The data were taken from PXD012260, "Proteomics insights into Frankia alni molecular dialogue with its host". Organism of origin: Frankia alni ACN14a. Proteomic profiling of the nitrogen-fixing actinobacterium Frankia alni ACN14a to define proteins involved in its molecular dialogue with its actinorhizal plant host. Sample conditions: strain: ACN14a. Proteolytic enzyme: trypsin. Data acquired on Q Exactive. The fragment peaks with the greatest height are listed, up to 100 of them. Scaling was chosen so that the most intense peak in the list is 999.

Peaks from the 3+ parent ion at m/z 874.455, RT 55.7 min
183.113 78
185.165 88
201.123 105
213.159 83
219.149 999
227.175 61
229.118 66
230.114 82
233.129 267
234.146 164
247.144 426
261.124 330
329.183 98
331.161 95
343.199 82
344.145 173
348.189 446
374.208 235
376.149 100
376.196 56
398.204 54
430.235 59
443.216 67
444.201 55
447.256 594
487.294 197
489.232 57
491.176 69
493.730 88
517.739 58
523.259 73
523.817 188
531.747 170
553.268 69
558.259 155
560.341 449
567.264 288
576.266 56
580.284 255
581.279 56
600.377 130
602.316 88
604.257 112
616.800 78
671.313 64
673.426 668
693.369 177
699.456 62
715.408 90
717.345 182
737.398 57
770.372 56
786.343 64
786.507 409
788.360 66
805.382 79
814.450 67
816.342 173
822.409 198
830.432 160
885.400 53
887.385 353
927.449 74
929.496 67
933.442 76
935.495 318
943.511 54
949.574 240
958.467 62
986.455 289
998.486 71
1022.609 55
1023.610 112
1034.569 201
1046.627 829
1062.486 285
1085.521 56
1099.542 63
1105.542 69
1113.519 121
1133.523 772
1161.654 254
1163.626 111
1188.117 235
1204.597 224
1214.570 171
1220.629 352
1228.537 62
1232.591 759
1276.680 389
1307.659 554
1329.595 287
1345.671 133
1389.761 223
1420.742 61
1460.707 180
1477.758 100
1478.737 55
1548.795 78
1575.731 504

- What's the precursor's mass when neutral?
  From (m/z − 1.00728) × 3 we get 2620.343 Da.

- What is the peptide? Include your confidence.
  FVTDADRQEAVLDDPYILIVNSK
Posterior probability: 99%

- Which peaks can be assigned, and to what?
  183.113 (int(VT-H2O)); 185.165 (int(VL-CO)); 201.123 (int(VT)); 213.159 (int(VL)); 219.149 (a2); 227.175 (int(IL)); 229.118 (int(LD)); 233.129 (int(PY-CO)); 234.146 (y2); 247.144 (b2); 261.124 (int(PY)); 331.161 (y3-NH3); 344.145 (int(LDD)); 348.189 (b3); 374.208 (int(PYI)); 376.149 (int(DPY)); 430.235 (y4-NH3); 443.216 (int(VLDD)); 447.256 (y4); 487.294 (int(PYIL)); 489.232 (int(DPYI)); 491.176 (int(DDPY)); 523.817 (y9^2+); 531.747 (b9^2+); 558.259 (b10-H2O^2+); 560.341 (y5); 567.264 (b10^2+); 600.377 (int(PYILI)); 616.800 (b11^2+); 673.426 (y6); 786.507 (y7); 805.382 (b7); 933.442 (b8); 949.574 (y8); 1046.627 (y9); 1062.486 (b9); 1133.523 (b10); 1161.654 (y10); 1188.117 (y21^2+); 1204.597 (a11); 1232.591 (b11); 1276.680 (y11); 1345.671 (b12); 1389.761 (y12); 1460.707 (b13); 1575.731 (b14)

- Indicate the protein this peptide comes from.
  Chaperonin GroEL 4 (groEL4, Q0RB64), residues 202 to 224; number of other genes with the same peptide: 2.

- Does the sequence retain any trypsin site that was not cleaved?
  1, C-terminal to R7.

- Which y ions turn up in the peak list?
  y2, y4, y5, y6, y7, y8, y9, y10, y11, y12 and y21.

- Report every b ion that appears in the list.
  b2, b3, b7, b8, b9, b10, b11, b12, b13 and b14.